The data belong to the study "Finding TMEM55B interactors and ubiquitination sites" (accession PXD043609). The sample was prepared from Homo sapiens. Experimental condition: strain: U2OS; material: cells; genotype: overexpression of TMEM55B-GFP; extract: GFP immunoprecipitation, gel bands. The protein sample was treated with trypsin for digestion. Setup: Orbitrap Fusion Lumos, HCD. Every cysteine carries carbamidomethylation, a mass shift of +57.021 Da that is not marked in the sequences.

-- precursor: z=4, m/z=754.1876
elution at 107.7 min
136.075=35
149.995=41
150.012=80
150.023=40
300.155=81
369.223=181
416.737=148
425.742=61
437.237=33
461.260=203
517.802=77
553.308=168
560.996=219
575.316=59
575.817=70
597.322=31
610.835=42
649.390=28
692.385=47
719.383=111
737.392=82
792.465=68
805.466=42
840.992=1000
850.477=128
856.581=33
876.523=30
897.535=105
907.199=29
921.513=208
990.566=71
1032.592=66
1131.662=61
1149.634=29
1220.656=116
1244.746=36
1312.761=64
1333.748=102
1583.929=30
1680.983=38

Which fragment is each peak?
369.223 y3
692.385 y6
805.466 y7
1032.592 y9
1131.662 y10
1244.746 y11
1583.929 y14
792.465 y14^2+
1680.983 y15
840.992 y15^2+
560.996 y15^3+
897.535 y16^2+
990.566 y18^2+
553.308 b5
737.392 b7
850.477 b8
425.742 b8^2+
921.513 b9
461.260 b9^2+
517.802 b10^2+
1149.634 b11
575.316 b11^2+
1220.656 b12
610.835 b12^2+
1333.748 b13
719.383 b7-H2O
416.737 b8-H2O^2+
300.155 int(ALD)
437.237 int(LPPE)
597.322 int(PSLALD)
649.390 int(PPELLV)
575.817 b11^2+ iso1

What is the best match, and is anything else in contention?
{"RLPADPSLALDALPPELLVQVLSHVPPR": "99%"}

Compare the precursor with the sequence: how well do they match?
Computed m/z 754.1854, giving +2.9 ppm error.